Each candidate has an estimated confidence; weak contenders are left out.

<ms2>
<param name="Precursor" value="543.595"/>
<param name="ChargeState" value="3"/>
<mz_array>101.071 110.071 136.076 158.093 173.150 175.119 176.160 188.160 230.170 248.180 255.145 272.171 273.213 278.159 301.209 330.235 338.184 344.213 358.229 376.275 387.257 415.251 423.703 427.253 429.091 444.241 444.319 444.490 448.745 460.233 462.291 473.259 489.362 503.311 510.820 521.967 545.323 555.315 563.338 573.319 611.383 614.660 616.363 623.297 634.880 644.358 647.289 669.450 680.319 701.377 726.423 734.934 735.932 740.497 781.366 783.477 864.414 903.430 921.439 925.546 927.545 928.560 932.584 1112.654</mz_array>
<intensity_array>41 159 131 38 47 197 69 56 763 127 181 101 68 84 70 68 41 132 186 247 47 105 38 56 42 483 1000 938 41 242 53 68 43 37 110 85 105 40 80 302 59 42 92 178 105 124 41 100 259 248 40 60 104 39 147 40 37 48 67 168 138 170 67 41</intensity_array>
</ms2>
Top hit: (+229.16)-GASQAGM(+15.99)TGYGMPR - 99%
Modifications: a TMT 6/10/11-plex tag on the N-terminus and oxidation on M7 | Theoretical neutral mass: 1627.7650 Da | Backbone bonds with an ion: 10 of 13 | Order taken from the database: G1-A2, S3-Q4, G11-M12
Fragment matches: 175.119 y1 +R | 272.171 y2 +P | 460.233 y4 +GM | 623.297 y5 +Y | 680.319 y6 +G | 781.366 y7 +T | 358.229 b2 +(+229.16)-GA | 573.319 b4 +SQ | 644.358 b5 +A | 701.377 b6 +G | 158.093 y1-NH3 | 255.145 y2-NH3 | 427.253 b3-H2O | 330.235 a2 | 545.323 a4 | 616.363 a5 | 101.071 immonium Q | 136.076 immonium Y | 230.170 tag ion

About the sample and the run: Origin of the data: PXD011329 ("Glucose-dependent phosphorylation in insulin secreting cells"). Organism: Rattus norvegicus. The study asks how glucose stimulation changes protein phosphorylation and kinase activity over time in insulin-secreting rat beta-cells. INS-1E cells were exposed to high glucose (16.7 mM) or kept at low glucose (2.5 mM) for 5, 30 and 60 min. Samples were TMT10plex-multiplexed, so each run holds several conditions, and both phospho-enriched and non-enriched fractions were analysed. The sample: strain: INS-1E; material: cell lysate; medium: Krebs-Ringer bicarbonate HEPES buffer; multiplexed conditions: high glucose 16.7 mM and low glucose 2.5 mM at 5, 30 and 60 min. enzyme=trypsin. Spectrometer: LTQ Orbitrap Elite.